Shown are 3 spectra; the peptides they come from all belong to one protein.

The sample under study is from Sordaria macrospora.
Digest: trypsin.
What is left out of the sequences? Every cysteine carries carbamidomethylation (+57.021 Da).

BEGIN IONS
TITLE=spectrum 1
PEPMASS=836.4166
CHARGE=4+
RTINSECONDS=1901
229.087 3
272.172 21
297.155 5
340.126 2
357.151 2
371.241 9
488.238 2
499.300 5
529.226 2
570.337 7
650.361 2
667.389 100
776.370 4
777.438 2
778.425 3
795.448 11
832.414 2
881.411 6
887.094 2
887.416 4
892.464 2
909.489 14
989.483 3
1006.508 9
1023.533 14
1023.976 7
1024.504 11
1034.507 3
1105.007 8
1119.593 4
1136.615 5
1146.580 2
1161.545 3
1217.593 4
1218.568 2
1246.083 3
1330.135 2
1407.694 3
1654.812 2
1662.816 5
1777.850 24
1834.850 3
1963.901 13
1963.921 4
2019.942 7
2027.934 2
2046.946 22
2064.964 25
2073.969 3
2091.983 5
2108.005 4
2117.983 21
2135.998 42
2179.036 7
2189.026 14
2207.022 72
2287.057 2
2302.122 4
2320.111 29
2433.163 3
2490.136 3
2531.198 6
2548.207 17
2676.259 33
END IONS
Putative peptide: DQDGLKHSPTATRPSAN(deam)GETAALNNQPAQVPR - highly likely, 90%
Fragment ions: 272.172: y2+, 297.155: int(QPA), 357.151: int(NNQ), 371.241: y3+, 499.300: y4+, 529.226: b5+, 570.337: y5+, 650.361: y6-NH3+, 667.389: y6+, 776.370: b7-H2O+, 778.425: y7-NH3+, 795.448: y7+, 832.414: y16-NH3++, 881.411: b8+, 892.464: y8-NH3+, 909.489: y8+, 1006.508: y9-NH3+, 1023.533: y9+, 1023.976: b20-H2O++, 1024.504: b30+++, 1119.593: y10-NH3+, 1136.615: y10+, 1217.593: b24++, 1330.135: b26-NH3++, 1407.694: b13+, 1662.816: b16+, 1777.850: b17+, 1963.901: b19+, 2046.946: b20-H2O+, 2064.964: b20+, 2108.005: a21+, 2117.983: b21-H2O+, 2135.998: b21+, 2179.036: a22+, 2189.026: b22-H2O+, 2207.022: b22+, 2302.122: b23-H2O+, 2320.111: b23+, 2531.198: b25-NH3+, 2548.207: b25+, 2676.259: b26+

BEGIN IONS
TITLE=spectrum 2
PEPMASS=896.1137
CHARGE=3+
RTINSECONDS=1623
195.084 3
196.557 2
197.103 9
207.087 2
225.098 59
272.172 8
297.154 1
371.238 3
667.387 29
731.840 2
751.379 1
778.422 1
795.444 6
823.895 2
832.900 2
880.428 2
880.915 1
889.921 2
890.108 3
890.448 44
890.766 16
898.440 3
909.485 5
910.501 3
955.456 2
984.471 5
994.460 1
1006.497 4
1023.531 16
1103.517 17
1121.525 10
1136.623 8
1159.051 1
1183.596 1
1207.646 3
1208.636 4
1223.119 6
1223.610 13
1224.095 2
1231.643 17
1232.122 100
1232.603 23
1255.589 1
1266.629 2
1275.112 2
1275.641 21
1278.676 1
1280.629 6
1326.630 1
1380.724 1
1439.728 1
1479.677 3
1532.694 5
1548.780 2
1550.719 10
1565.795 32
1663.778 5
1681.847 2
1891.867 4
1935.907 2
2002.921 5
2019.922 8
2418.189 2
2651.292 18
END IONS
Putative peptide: HSPTATRPSAN(deam)GETAALNNQPAQVPR - almost certain, 98%
Fragment ions: 197.103: a2+, 207.087: b2-H2O+, 225.098: b2+, 272.172: y2+, 297.154: int(QPA), 371.238: y3+, 667.387: y6+, 731.840: b15-NH3++, 751.379: b7+, 778.422: y7-NH3+, 795.444: y7+, 823.895: b17-NH3++, 880.428: b18-H2O++, 880.915: b18-NH3++, 890.108: precursor-H2O+++, 890.448: precursor-NH3+++, 909.485: y8+, 1006.497: b10+, 1023.531: y9+, 1103.517: b11-H2O+, 1121.525: b11+, 1136.623: y10+, 1207.646: y11+, 1223.119: y24-NH3++, 1223.610: y24-NH3++ iso1, 1266.629: y25-NH3++, 1275.112: y25++, 1278.676: y12+, 1479.677: b15+, 1532.694: b16-H2O+, 1548.780: y15-NH3+, 1550.719: b16+, 1565.795: y15+, 1663.778: b17+, 1891.867: b19+, 1935.907: y19+, 2002.921: b20-NH3+, 2019.922: b20+

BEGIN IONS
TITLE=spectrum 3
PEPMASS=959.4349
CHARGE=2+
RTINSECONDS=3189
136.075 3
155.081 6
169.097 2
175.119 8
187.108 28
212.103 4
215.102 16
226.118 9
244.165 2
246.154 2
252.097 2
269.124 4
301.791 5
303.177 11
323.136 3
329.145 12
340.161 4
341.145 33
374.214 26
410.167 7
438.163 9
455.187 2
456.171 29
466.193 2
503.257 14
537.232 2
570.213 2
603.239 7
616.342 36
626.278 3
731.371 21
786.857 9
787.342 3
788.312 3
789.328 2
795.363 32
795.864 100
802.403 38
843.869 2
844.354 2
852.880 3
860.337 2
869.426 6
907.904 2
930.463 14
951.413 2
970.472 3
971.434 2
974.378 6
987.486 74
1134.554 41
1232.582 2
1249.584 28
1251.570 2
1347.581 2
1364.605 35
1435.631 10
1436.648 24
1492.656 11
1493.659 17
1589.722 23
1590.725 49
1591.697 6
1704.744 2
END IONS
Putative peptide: DVNPGADDFGQADLEAGAR - almost certain, 99%
Fragment ions: 155.081: int(PG), 175.119: y1+, 187.108: a2+, 212.103: int(NP), 215.102: b2+, 226.118: int(PGA), 246.154: y2+, 269.124: int(NPG), 303.177: y3+, 329.145: b3+, 340.161: int(NPGA), 341.145: int(PGAD), 374.214: y4+, 456.171: int(PGADD), 466.193: b5-NH3+, 503.257: y5+, 537.232: b6-NH3+, 603.239: int(PGADDF), 616.342: y6+, 731.371: y7+, 786.857: y16-NH3++, 795.363: y16++, 802.403: y8+, 843.869: y17-NH3++, 930.463: y9+, 987.486: y10+, 1134.554: y11+, 1249.584: y12+, 1347.581: y13-NH3+, 1364.605: y13+, 1435.631: y14+, 1492.656: y15+, 1493.659: y15+ iso1, 1589.722: y16+

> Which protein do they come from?
Aquaporin (SMACR_08513, A0A8S8ZNA3).

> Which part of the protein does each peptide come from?
DVNPGADDFGQADLEAGAR (358-376), DQDGLKHSPTATRPSANGETAALNNQPAQVPR (377-408), HSPTATRPSANGETAALNNQPAQVPR (383-408).

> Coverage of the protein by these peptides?
51 of 410 residues; coverage 12%.